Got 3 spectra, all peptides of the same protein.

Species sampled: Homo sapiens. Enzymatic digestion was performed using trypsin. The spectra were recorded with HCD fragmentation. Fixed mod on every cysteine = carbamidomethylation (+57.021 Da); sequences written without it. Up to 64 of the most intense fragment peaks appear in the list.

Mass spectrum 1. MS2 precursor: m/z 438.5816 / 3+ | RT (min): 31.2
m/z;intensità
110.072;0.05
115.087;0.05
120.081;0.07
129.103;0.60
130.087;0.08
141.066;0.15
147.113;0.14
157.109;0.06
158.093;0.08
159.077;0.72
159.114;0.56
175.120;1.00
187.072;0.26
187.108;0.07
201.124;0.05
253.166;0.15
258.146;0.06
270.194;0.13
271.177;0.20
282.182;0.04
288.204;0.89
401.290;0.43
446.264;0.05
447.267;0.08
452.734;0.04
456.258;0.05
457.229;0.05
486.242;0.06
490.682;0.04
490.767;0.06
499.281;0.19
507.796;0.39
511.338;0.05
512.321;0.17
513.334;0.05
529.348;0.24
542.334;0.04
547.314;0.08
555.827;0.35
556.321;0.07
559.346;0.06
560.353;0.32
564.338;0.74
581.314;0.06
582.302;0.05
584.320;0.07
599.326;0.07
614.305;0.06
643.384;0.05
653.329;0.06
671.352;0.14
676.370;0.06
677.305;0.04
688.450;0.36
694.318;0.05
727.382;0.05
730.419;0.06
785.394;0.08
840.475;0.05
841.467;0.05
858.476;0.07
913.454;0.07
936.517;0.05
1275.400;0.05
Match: DAIRQSNQILR
Reliability: 99%
Peaks accounted for: y1 = 175.120; y2 = 288.204; y3 = 401.290; y4 = 529.348; y6 = 730.419; y7 = 858.476; y8 2+ = 507.796; y9 2+ = 564.338; b2 = 187.072; b4 = 456.258; b5 = 584.320; b6 = 671.352; b7 = 785.394; b8 = 913.454; b8 2+ = 457.229; y1-H2O = 157.109; y1-NH3 = 158.093; y2-H2O = 270.194; y2-NH3 = 271.177; y4-H2O = 511.338; y4-NH3 = 512.321; y7-H2O = 840.475; y8-NH3 2+ = 499.281; y9-NH3 2+ = 555.827; a2 = 159.077; a5 = 556.321; internal RQSN = 486.242

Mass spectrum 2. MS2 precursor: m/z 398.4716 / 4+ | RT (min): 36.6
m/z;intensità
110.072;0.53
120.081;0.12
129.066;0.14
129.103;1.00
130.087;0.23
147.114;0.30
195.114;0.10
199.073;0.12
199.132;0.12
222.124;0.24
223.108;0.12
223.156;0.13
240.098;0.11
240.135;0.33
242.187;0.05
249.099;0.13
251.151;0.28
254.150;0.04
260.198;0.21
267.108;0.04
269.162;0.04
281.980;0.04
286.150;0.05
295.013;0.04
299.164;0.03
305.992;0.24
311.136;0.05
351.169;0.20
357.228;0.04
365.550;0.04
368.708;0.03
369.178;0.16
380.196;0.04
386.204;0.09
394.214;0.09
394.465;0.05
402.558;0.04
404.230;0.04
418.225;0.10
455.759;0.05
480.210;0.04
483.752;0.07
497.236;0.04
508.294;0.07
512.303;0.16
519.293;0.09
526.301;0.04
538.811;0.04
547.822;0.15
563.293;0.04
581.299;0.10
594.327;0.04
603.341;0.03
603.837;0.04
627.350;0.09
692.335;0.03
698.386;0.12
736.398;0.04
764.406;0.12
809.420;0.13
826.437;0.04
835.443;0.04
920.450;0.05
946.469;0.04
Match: [-17.0265]-QKEQALREVEHLK
Reliability: 99%
Peaks accounted for: y1 = 147.114; y2 = 260.198; y3 2+ = 199.132; y4 = 526.301; y7 2+ = 455.759; y8 2+ = 512.303; y9 2+ = 547.822; y9 3+ = 365.550; b2 = 240.135; b3 = 369.178; b4 = 497.236; b8 2+ = 483.752; y1-H2O = 129.103; y1-NH3 = 130.087; y2-H2O = 242.187; y4-H2O = 508.294; y6-H2O = 736.398; y6-H2O 2+ = 368.708; y10-NH3 2+ = 603.341; b2-H2O = 222.124; b2-NH3 = 223.108; b3-H2O = 351.169; b4-NH3 = 480.210; parent-NH3 4+ = 394.214; internal HL-CO = 223.156; internal EH-H2O = 249.099; internal HL = 251.151; internal EH = 267.108; internal RE = 286.150; internal EHL = 380.196; internal KEQ = 386.204; immonium H = 110.072; parent-NH3 4+ 13C = 394.465; y10-NH3 2+ 13C = 603.837

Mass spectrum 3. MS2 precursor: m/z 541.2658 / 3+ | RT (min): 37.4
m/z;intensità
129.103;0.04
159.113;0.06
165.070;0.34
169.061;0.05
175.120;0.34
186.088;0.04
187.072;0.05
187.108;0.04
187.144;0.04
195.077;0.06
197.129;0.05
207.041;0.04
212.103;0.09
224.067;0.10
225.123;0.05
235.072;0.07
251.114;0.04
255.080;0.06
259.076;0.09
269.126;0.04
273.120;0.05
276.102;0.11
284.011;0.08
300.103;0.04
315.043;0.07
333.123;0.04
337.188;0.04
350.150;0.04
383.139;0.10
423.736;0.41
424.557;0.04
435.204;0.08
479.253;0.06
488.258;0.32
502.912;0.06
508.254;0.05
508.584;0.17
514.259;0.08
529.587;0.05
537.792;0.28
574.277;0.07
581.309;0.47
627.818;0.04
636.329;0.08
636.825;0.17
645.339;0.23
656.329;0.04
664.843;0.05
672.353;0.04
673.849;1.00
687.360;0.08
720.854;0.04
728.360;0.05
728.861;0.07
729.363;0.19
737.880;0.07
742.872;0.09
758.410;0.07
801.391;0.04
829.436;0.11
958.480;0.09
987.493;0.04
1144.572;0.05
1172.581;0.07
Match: M[+15.9949]QGQSVEAALRMER
Reliability: 99%
Peaks accounted for: y1 = 175.120; y3 = 435.204; y7 2+ = 423.736; y8 2+ = 488.258; y9 2+ = 537.792; y10 2+ = 581.309; y11 2+ = 645.339; y12 2+ = 673.849; y13 2+ = 737.880; b2 = 276.102; b3 = 333.123; y4-NH3 = 574.277; y5-NH3 = 687.360; y7-NH3 = 829.436; y8-NH3 = 958.480; y8-H2O 2+ = 479.253; y11-H2O 2+ = 636.329; y11-NH3 2+ = 636.825; y12-H2O 2+ = 664.843; y13-NH3 2+ = 729.363; b2-CH4SO = 212.103; b2-NH3 = 259.076; b3-CH4SO = 269.126; internal SV-CO = 159.113; internal QG = 186.088; internal SV = 187.108; internal GQS = 273.120

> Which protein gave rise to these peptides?
NF-kappa-B essential modulator (IKBKG, Q9Y6K9).

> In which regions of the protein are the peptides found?
DAIRQSNQILR (63-73), QKEQALREVEHLK (117-129), MQGQSVEAALRMER (204-217).

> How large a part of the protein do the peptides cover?
38 of 419 residues (9%).